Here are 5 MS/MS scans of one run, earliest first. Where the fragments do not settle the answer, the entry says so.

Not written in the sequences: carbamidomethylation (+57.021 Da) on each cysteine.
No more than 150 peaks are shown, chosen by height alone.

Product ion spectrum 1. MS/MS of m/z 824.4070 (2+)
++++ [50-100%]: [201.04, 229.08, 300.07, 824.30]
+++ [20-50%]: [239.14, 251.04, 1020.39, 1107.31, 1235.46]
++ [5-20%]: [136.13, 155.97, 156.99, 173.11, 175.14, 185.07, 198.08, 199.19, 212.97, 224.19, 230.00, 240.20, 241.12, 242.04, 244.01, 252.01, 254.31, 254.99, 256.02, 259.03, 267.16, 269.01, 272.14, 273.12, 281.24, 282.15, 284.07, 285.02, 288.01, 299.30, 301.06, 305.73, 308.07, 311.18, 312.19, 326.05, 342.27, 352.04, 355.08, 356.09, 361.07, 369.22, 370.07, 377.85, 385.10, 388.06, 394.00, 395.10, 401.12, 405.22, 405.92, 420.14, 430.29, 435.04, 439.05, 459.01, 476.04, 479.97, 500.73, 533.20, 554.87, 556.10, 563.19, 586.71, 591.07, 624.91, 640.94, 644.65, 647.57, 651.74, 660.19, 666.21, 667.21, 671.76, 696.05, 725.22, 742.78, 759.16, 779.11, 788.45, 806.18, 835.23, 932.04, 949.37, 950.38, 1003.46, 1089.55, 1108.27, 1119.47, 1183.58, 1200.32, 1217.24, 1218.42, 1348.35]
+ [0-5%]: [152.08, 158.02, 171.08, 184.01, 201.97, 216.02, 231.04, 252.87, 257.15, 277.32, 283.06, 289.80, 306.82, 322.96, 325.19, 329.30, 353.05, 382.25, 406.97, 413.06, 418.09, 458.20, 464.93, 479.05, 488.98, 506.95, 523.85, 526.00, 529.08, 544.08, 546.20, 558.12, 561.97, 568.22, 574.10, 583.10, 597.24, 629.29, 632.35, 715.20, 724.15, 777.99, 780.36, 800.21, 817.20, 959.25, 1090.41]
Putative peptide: DLALQSANGTNSASE[Methyl]R (90%)
Mods: methylation on E15 | Molecular formula: C65H110N22O28 | Intensity explained: 34% | Backbone bonds with an ion: 11 of 15 | Source protein: Flagellin A (flaA, P0C6C3)
Labelled peaks: 156.99 y1-H2O+ | 175.14 y1+ | 201.04 a2+ | 229.08 b2+ | 272.14 a3+ | 282.15 b3-H2O+ | 300.07 b3+ | 385.10 a4+ | 395.10 b4-H2O+ | 405.22 y3+ | 458.20 y4-H2O+ | 476.04 y4+ | 546.20 y5-NH3+ | 563.19 y5+ | 660.19 y6-NH3+ | 835.23 y8+ | 949.37 y9+ | 1020.39 y10+ | 1107.31 y11+ | 1108.27 y11+ 13C | 1218.42 y12-NH3+ | 1235.46 y12+

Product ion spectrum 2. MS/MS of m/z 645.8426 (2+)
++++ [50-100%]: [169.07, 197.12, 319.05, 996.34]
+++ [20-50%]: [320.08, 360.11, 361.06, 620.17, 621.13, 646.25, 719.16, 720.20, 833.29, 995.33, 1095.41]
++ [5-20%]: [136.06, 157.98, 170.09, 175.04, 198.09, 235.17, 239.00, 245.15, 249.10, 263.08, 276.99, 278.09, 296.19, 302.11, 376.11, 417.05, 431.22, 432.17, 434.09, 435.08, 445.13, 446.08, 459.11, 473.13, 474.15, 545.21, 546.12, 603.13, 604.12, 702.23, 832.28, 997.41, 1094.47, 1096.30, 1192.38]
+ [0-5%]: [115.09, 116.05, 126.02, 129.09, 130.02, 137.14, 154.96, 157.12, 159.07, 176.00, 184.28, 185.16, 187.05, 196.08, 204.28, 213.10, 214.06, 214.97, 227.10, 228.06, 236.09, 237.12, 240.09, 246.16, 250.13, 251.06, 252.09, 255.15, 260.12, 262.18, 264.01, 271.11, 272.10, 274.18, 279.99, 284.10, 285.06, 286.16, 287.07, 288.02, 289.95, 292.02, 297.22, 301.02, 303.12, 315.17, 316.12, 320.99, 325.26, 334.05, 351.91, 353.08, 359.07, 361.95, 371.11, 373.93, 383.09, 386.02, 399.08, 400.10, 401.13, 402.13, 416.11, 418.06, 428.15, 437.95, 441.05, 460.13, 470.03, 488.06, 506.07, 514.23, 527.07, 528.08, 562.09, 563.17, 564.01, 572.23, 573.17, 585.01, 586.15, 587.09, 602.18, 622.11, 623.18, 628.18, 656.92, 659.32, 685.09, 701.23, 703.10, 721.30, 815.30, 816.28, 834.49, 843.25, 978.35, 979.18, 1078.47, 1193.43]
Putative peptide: VPVYIVGQ[Deamidated]DGSR (80%)
Labelled peaks: 136.06 imm(Y) | 157.98 y1-NH3+ | 169.07 a2+ | 175.04 y1+ | 197.12 b2+ | 262.18 y2+ | 278.09 b3-H2O+ | 296.19 b3+ | 301.02 y3-H2O+ | 319.05 y3+ | 360.11 y7++ | 417.05 y4-NH3+ | 418.06 y4-NH3+ 13C | 431.22 a4+ | 434.09 y4+ | 435.08 y4+ 13C | 459.11 b4+ | 546.12 y5-NH3+ | 563.17 y5+ | 602.18 y6-H2O+ | 603.13 y6-NH3+ | 620.17 y6+ | 701.23 y7-H2O+ | 702.23 y7-NH3+ | 703.10 y7-NH3+ 13C | 719.16 y7+ | 815.30 y8-NH3+ | 816.28 y8-NH3+ 13C | 832.28 y8+ | 978.35 y9-NH3+ | 979.18 y9-NH3+ 13C | 995.33 y9+ | 1094.47 y10+

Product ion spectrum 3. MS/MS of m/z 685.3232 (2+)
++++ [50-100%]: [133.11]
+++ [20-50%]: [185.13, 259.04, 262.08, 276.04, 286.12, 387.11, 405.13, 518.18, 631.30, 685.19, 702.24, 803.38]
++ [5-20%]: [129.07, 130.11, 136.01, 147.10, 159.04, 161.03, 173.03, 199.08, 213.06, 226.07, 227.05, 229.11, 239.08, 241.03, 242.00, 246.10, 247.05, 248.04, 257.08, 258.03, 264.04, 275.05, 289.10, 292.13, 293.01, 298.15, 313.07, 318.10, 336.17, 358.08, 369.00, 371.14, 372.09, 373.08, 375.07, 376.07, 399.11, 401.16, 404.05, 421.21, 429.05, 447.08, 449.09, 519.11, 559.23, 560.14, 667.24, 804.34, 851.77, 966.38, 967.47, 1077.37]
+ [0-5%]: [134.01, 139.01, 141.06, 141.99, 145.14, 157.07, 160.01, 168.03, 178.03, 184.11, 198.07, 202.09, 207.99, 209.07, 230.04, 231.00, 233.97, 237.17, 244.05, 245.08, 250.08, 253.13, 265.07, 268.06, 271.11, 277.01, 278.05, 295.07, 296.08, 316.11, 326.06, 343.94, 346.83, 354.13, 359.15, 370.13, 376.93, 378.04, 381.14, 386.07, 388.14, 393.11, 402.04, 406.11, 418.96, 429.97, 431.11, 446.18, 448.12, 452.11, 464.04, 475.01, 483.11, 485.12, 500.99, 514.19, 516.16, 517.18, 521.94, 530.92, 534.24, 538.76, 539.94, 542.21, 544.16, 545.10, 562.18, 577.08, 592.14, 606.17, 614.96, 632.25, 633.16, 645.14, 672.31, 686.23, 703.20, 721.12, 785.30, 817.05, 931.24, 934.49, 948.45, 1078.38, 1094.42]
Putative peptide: unknown

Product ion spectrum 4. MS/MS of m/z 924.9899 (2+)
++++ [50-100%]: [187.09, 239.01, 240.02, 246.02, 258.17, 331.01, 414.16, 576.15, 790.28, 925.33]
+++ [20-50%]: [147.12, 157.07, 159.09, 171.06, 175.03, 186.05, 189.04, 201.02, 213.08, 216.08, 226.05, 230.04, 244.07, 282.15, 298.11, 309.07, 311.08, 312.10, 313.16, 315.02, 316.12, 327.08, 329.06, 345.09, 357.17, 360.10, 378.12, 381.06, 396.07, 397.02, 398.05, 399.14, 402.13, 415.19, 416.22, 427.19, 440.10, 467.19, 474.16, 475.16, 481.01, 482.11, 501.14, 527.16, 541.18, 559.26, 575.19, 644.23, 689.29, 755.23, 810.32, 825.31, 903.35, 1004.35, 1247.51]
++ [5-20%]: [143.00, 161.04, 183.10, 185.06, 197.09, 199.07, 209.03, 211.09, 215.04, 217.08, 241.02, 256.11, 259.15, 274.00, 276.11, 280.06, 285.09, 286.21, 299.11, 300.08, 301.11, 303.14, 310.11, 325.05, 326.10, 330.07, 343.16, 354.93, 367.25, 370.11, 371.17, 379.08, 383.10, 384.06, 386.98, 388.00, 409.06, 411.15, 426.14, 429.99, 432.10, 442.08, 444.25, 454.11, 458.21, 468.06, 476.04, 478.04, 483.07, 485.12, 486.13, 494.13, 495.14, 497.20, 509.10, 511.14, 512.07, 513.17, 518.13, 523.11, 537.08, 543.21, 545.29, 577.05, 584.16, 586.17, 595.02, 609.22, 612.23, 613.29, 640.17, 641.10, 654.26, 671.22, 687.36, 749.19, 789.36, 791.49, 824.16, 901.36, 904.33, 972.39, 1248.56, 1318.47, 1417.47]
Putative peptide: GVTSSVANETITITN[Deamidated]NVK (80%) or GVTSSVANETITITNN[Deamidated]VK (15%)
Source protein: Putative baseplate component (ORF73, F1D195)
Labelled peaks (best match): 147.12 y1+ | 157.07 b2+ | 230.04 a3+ | 246.02 y2+ | 258.17 b3+ | 327.08 b4-H2O+ | 345.09 b4+ | 360.10 y3+ | 414.16 b5-H2O+ | 432.10 b5+ | 475.16 y4+ | 513.17 b6-H2O+ | 576.15 y5+ | 577.05 y5+ 13C | 584.16 b7-H2O+ | 689.29 y6+ | 790.28 y7+ | 903.35 y8+ | 904.33 y8+ 13C | 1247.51 y11+ | 1248.56 y11+ 13C

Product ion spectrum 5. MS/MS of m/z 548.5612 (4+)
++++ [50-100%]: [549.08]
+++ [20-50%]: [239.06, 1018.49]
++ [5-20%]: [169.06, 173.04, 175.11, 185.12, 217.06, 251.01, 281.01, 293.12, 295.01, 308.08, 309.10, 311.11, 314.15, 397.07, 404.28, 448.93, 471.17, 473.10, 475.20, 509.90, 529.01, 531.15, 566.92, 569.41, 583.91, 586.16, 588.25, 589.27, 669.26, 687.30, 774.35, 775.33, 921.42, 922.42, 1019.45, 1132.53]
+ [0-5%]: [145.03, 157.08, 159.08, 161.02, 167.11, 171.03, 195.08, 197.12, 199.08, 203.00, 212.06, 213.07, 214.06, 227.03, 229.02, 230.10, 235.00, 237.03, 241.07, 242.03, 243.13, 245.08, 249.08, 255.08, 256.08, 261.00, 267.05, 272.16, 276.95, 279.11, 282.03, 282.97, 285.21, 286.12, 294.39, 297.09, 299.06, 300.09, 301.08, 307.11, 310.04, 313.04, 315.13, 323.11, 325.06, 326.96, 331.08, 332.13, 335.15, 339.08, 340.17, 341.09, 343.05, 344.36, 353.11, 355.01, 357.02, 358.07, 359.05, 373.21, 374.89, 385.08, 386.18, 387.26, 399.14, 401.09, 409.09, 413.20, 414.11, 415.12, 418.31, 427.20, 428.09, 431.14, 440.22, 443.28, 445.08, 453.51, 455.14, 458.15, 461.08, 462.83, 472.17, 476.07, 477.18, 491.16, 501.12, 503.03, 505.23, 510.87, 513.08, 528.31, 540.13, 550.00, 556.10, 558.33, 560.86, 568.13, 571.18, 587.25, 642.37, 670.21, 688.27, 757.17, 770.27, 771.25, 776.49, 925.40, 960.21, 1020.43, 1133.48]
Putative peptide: KTGAIN[Deamidated]TTTAVNPFSVLATKR (85%)
Mods: deamidation on N6 | Molecular formula: C96H163N27O31 | Intensity explained: 26% | Backbone bonds with an ion: 12 of 20 | Source protein: Putative major head protein (ORF122, F1D1E5)
Labelled peaks: 157.08 y1-H2O+ | 175.11 y1+ | 212.06 b2-H2O+ | 230.10 b2+ | 286.12 y2-NH3+ | 341.09 b4-NH3+ | 358.07 b4+ | 386.18 y3-H2O+ | 404.28 y3+ | 458.15 y4-NH3+ | 471.17 b5+ | 472.17 b5+ 13C | 475.20 y4+ | 476.07 y4+ 13C | 509.90 y9++ | 566.92 y10++ | 586.16 b6+ | 588.25 y5+ | 687.30 y6+ or b7+ | 770.27 b8-H2O+ | 774.35 y7+ | 921.42 y8+ | 922.42 y8+ 13C | 1018.49 y9+ | 1019.45 y9+ 13C | 1132.53 y10+ | 1133.48 y10+ 13C

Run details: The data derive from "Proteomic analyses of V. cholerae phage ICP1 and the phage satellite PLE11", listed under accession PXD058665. The study covers Vibrio cholerae O1 biovar El Tor str. N16961 and Vibrio phage ICP1_2006_E. Conditions of this sample: strain: ICP1_2006_Dha_E deltaCRISPR deltacas2-3; material: purified ICP1 virions; genotype: PLE-negative host; treatment: infection with ICP1_2006_Dha_E deltaCRISPR deltacas2-3 at MOI 2.5. The proteins underwent trypsin digestion. How were the spectra acquired? On Orbitrap Fusion Lumos, using HCD. Fragments were measured at unit resolution, so match them within 0.5 m/z.